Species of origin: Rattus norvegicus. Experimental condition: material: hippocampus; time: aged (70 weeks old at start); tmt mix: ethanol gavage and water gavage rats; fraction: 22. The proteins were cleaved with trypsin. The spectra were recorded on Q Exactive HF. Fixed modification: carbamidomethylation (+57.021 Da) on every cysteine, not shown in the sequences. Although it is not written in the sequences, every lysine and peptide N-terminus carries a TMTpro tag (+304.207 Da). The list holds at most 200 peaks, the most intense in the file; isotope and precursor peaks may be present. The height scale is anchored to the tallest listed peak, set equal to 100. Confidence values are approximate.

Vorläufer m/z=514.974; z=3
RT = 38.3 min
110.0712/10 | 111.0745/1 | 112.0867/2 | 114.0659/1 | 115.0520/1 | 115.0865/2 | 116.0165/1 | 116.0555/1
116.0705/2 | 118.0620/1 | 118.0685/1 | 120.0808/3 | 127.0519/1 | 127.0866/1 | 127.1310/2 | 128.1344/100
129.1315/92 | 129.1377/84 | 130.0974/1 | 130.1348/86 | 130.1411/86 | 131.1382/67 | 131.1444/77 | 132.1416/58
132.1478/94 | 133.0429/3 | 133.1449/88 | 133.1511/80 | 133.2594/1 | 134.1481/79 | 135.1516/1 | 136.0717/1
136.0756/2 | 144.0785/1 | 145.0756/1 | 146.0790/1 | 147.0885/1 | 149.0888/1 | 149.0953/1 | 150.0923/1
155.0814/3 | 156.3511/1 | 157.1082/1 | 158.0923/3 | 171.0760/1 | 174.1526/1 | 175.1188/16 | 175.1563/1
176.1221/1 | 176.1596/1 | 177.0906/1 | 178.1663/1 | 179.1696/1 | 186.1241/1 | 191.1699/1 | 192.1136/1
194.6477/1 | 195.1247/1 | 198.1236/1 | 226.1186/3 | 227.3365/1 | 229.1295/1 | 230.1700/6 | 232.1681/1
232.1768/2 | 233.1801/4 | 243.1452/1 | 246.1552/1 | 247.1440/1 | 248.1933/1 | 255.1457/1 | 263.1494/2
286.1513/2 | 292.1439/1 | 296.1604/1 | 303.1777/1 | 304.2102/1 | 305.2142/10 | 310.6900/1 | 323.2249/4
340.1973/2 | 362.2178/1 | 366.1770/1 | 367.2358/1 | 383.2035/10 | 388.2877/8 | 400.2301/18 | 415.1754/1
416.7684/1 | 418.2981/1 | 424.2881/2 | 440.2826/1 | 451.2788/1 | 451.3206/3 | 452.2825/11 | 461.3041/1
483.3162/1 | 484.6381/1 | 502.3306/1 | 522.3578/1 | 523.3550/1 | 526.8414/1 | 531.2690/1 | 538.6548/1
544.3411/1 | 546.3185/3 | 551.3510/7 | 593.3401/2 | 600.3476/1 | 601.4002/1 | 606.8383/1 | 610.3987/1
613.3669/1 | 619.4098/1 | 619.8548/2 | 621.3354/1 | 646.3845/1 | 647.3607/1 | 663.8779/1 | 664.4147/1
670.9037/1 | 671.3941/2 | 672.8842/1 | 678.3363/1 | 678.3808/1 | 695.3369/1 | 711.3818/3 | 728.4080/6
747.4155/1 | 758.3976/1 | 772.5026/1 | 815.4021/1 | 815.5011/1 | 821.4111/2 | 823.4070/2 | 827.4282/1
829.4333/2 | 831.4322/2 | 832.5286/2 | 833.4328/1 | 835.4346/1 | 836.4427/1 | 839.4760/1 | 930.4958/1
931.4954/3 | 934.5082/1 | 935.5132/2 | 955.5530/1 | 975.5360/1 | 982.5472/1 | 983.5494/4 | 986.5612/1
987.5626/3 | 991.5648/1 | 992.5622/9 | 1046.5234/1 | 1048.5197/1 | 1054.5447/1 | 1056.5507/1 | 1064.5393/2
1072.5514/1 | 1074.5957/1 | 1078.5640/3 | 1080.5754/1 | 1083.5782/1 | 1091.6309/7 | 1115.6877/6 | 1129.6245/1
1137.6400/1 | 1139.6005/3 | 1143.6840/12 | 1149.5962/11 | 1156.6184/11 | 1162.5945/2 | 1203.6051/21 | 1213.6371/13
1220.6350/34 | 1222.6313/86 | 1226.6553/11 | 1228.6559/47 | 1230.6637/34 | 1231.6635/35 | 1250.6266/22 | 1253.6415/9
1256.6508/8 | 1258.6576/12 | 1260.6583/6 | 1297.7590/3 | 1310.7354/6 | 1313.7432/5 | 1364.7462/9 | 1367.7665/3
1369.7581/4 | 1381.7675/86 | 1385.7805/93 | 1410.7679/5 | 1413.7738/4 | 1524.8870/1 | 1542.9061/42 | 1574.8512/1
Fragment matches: 175.1188 is y1+ | 246.1552 is y2+ | 303.1777 is y3+ | 400.2301 is y4+ | 832.5286 is y5+ | 416.7684 is y5++ | 992.5622 is y6+ | 1091.6309 is y7+ | 546.3185 is y7++ | 452.2825 is b1+ | 551.3510 is b2+ | 711.3818 is b3+ | 1143.6840 is b4+ | 1297.7590 is b6+ | 157.1082 is y1-H2O+ | 158.0923 is y1-NH3+ | 229.1295 is y2-NH3+ | 286.1513 is y3-NH3+ | 383.2035 is y4-NH3+ | 815.5011 is y5-NH3+ | 975.5360 is y6-NH3+ | 1074.5957 is y7-NH3+ | 424.2881 is a1+ | 523.3550 is a2+ | 1115.6877 is a4+ | 1542.9061 is precursor+ | 112.0867 is immonium R-NH3 | 120.0808 is immonium F | 133.0429 is immonium C(cam) | 305.2142 is cleaved tag | 127.1310 is reporter | 128.1344 is reporter | 129.1315 is reporter | 129.1377 is reporter | 130.1348 is reporter | 130.1411 is reporter | 131.1382 is reporter | 131.1444 is reporter | 132.1416 is reporter | 132.1478 is reporter | 133.1449 is reporter | 133.1511 is reporter | 134.1481 is reporter | 135.1516 is reporter | 176.1221 is y1+ iso1
Peptide matches:
* FVCKPGAR (0.90)
Modified residues: only the fixed ones
Molecular formula: C57[13C]14H117N15[15N]4O16S
Calculated mass: 1541.8997 Da
Intensity explained: 62%
Protein match: Exocyst complex component 4 (Exoc4, Q62824)
Neutral mass: 1541.900 Da
Residues whose order the peaks leave open: none